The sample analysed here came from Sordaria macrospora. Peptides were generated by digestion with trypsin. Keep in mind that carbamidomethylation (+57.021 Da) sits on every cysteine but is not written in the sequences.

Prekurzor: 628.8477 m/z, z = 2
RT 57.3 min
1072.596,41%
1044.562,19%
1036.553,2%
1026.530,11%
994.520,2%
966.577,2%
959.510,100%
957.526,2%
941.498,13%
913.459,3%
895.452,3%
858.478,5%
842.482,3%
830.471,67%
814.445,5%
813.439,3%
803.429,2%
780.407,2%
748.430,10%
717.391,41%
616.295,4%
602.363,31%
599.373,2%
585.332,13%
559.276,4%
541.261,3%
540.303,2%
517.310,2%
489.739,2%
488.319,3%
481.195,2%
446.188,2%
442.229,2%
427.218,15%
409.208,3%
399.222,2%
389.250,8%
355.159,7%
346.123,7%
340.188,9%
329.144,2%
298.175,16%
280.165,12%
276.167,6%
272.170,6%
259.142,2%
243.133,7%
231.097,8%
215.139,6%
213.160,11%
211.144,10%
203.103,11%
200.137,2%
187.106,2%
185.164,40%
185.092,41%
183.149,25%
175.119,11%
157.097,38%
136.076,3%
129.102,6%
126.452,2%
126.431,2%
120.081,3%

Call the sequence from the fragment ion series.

The precursor is at m/z 628.8477, its charge is 2+, and its neutral mass is 1255.681 Da.

y series from the C-terminal end, starting value H2O + H+ (19.018):
y1 175.119: +156.101 = R
y2 276.167: +101.048 = T
y3 389.250: +113.083 = L/I
y4 488.319: +99.069 = V
y5 602.363: +114.044 = N
y6 717.391: +115.028 = D
y7 830.471: +113.080 = L/I
y8 959.510: +129.039 = E
y9 1072.596: +113.086 = L/I
End of the y ladder to MH+: 184.09 = perhaps P + S (order unknown)

From the N-terminus, the b series, with one proton (1.007) as its origin:
b2 185.092: +184.085 = perhaps P + S (order unknown)
b3 298.175: +113.083 = L/I
b4 427.218: +129.043 = E
b5 540.303: +113.085 = L/I

Reading, N- to C-terminus: (184.085 Da)LELDNVLTR (unresolved stretches are given as masses). L is written for L/I.

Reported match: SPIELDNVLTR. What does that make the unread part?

184.085: SP, 184.085 by calculation
Peptide mass: 1255.677 Da (calculated).

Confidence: 99%
Marked peaks: 175.119 = y1+ | 276.167 = y2+ | 389.250 = y3+ | 488.319 = y4+ | 602.363 = y5+ | 717.391 = y6+ | 830.471 = y7+ | 959.510 = y8+ | 1072.596 = y9+ | 585.332 = y10++ | 185.092 = b2+ | 298.175 = b3+ | 427.218 = b4+ | 540.303 = b5+ | 259.142 = y2-NH3+ | 813.439 = y7-NH3+ | 941.498 = y8-H2O+ | 280.165 = b3-H2O+ | 409.208 = b4-H2O+ | 157.097 = a2+ | 399.222 = a4+ | 183.149 = internal-PI-CO | 185.164 = internal-VL-CO | 211.144 = internal-PI | 213.160 = internal-VL | 215.139 = internal-LT | 243.133 = internal-IE | 329.144 = internal-DNV | 340.188 = internal-PIE | 442.229 = internal-LDNV